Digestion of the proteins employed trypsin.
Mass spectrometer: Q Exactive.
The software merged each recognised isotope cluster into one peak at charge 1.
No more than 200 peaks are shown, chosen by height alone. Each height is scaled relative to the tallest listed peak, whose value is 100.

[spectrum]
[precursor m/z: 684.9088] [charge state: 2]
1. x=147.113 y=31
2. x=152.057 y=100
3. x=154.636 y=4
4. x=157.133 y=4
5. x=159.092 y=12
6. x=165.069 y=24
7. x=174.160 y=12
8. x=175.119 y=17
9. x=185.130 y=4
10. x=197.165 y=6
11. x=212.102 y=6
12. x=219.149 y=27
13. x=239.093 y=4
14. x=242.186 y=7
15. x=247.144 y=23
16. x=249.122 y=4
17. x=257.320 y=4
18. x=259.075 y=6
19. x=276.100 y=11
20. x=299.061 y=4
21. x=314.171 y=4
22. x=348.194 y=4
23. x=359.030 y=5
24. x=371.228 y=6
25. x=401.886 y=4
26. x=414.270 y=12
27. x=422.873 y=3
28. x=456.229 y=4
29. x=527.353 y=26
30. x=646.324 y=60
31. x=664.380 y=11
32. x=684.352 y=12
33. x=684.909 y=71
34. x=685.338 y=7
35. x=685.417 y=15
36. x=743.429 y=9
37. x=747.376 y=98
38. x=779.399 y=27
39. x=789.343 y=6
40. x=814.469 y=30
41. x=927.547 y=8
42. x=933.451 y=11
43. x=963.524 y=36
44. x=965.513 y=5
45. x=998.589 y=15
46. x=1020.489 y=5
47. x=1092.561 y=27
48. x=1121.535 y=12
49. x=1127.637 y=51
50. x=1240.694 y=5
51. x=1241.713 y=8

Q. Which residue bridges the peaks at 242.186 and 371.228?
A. The spacing comes out at 129.042. That corresponds to glutamate (E), residue mass 129.043.

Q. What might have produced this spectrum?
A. KIEAIASELGPIK
Assignment confidence: 0.99
Lower-ranked matches: -

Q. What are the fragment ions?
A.
y1: 147.113
y4: 414.270
y5: 527.353
y7: 743.429
y8: 814.469
y9: 927.547
y10: 998.589
y11: 1127.637
y12: 1240.694
b2: 242.186
b3: 371.228
precursor^2+: 684.909
int(IEA): 314.171
precursor^2+ isotope: 685.417

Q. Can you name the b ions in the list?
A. b2 and b3.

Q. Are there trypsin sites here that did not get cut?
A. 1, C-terminal to K1.

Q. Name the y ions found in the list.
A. y1, y4, y5, y7, y8, y9, y10, y11 and y12.

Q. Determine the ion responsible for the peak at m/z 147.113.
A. mz=147.113; ion=y1; description=the last residue (K), charge 1+